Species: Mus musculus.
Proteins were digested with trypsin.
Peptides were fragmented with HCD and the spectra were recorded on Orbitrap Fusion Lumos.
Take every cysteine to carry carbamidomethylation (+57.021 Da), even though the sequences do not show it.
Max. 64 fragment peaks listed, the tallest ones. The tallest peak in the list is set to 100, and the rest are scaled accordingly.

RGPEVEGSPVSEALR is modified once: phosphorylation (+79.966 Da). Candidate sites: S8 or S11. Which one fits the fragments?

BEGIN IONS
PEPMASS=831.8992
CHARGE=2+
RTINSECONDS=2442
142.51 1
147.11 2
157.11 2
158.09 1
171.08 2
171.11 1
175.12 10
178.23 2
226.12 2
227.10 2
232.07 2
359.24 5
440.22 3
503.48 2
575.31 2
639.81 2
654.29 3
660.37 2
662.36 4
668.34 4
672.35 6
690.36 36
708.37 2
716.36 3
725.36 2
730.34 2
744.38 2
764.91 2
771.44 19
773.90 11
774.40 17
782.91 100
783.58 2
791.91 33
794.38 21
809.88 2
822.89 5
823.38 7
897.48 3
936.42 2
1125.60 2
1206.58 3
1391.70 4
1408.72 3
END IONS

Assigned site S8: RGPEVEGS(ph)PVSEALR. y5 at 575.31 and y7 at 771.44 will fit S8 but will not fit S11.

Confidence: confident, 99%
Fragment assignments: 782.91 -> precursor-H3PO4 2+, 794.38 -> b8-H3PO4, 771.44 -> y7, 175.12 -> y1, 823.38 -> precursor-NH3 2+, 359.24 -> y3, 822.89 -> precursor-H2O 2+, 668.34 -> b6, 897.48 -> y9-H3PO4, 1408.72 -> y14-H3PO4, 1206.58 -> b12-H3PO4, 440.22 -> b4, 1125.60 -> y11-H3PO4, 575.31 -> y5, 725.36 -> b7, 157.11 -> y1-H2O, 227.10 -> int. PE, 158.09 -> y1-NH3